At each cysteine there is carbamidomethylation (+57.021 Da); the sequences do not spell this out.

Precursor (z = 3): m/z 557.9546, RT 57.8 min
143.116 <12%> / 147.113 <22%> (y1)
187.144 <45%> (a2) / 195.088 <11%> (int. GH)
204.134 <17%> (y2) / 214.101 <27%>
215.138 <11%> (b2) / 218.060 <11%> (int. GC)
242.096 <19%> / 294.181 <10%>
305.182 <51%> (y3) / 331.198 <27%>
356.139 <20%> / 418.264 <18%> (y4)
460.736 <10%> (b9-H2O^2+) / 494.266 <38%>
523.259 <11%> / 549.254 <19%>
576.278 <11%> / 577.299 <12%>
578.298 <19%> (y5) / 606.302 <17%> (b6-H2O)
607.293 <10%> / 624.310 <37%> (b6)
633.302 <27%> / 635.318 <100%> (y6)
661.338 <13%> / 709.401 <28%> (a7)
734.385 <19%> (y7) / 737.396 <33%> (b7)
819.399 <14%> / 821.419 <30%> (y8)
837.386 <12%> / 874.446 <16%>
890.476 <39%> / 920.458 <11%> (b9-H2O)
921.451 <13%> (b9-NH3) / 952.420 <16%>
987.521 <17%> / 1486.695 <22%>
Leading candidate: TLGHTNINSVGCITGK (99%)
Modified residues: only the fixed ones
Chemical formula: C69H118N22O24S
Mass error: +0.6 ppm
Backbone bonds with an ion: 11 of 15
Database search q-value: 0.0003
Precursor neutral mass: 1670.842 Da

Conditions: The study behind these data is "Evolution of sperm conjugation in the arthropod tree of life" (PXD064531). Proteins were cut into peptides with trypsin. Run on Orbitrap Fusion Lumos.